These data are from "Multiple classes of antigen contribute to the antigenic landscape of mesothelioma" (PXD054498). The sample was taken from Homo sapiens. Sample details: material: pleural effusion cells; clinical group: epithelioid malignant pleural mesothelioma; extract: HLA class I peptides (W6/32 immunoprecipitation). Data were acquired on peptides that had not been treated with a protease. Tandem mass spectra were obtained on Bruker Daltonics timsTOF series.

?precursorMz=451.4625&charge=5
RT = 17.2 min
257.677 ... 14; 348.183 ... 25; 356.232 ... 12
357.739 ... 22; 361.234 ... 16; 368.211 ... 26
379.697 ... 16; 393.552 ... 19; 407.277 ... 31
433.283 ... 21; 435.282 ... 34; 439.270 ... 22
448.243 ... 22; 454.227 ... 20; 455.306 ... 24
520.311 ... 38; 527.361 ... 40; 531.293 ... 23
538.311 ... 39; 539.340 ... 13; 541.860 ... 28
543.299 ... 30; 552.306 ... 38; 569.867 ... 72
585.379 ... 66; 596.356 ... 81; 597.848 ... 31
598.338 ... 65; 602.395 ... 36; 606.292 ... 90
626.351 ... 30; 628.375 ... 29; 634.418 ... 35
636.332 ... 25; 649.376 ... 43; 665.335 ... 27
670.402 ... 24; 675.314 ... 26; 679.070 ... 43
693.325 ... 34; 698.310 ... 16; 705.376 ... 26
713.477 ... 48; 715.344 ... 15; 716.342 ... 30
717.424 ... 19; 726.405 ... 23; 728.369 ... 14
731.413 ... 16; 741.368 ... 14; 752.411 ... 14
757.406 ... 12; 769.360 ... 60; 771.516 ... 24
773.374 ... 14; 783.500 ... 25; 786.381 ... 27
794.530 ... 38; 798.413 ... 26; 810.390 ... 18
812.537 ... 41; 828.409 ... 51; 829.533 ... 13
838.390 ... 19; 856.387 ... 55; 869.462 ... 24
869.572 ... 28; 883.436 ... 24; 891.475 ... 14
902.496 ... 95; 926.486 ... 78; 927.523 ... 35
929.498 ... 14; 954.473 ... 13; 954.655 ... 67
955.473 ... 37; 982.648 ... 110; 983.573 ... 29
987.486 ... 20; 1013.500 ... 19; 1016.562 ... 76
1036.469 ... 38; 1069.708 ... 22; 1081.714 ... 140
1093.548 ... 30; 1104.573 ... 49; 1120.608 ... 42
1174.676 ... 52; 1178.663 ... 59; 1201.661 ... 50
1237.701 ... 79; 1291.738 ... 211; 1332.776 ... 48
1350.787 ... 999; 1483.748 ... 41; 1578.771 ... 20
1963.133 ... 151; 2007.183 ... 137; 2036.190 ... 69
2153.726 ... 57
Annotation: b3 at 356.232; b10 3+ at 361.234; b8 2+ at 435.282; b4-H2O at 439.270; b11 2+ at 569.867; b5 at 585.379; y12 2+ at 636.332; b19 3+ at 679.070; b6 at 713.477; b7-H2O at 794.530; b7 at 812.537; b8 at 869.572; a9 at 954.655; b9 at 982.648; y9 at 987.486; b10 at 1081.714; y19-H2O at 2036.190
Putative peptide: AKRTKKVGIVGKYGTRYGASL
Estimated probability: 99%
Mass error: -15.8 ppm; Cleavages seen: 10 of 20